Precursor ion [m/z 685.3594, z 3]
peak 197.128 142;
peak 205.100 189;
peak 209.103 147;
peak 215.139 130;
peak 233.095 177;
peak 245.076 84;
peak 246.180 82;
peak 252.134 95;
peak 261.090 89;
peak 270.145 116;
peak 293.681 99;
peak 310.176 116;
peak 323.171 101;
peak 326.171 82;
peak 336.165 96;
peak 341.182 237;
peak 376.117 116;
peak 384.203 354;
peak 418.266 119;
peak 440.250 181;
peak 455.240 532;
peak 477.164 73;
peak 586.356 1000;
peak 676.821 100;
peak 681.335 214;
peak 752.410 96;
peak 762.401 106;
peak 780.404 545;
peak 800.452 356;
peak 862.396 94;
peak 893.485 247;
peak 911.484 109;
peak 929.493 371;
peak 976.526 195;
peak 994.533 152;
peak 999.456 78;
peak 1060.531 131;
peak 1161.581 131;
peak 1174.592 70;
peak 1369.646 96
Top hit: FVHAPEVITMEDVPATAVK (almost certain, 99%)
Calculated mass: 2053.0554 Da; Share of listed intensity explained: 90%; Residues whose order the peaks leave open: F1-H3, P5-E6, P14-A15, T16-A17, V18-K19
Ion assignments: 197.128 [internal-VP] | 205.100 [internal-TM-CO] | 209.103 [internal-HA] | 215.139 [internal-IT] | 233.095 [internal-TM] | 245.076 [internal-ED] | 246.180 [y2] | 252.134 [internal-PAT-H2O] | 261.090 [internal-ME] | 270.145 [internal-PAT] | 293.681 [y6++] | 326.171 [internal-PEV] | 341.182 [internal-PATA] | 376.117 [internal-MED] | 384.203 [b3] | 418.266 [y4] | 440.250 [internal-PATAV] | 455.240 [b4] | 477.164 [internal-TMED] | 586.356 [y6] | 681.335 [b6] | 752.410 [a7] | 780.404 [b7] | 800.452 [y8] | 893.485 [b8] | 911.484 [y9-H2O] | 929.493 [y9] | 976.526 [b9-H2O] | 994.533 [b9] | 1060.531 [y10] | 1161.581 [y11] | 1369.646 [b12]

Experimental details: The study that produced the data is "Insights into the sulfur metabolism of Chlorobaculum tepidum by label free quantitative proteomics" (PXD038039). The sample was prepared from Chlorobaculum tepidum TLS. Sample conditions: material: whole cell lysate; time: 40 hours post incubation. Peptides were generated by digestion with trypsin. Fragmentation was done with HCD.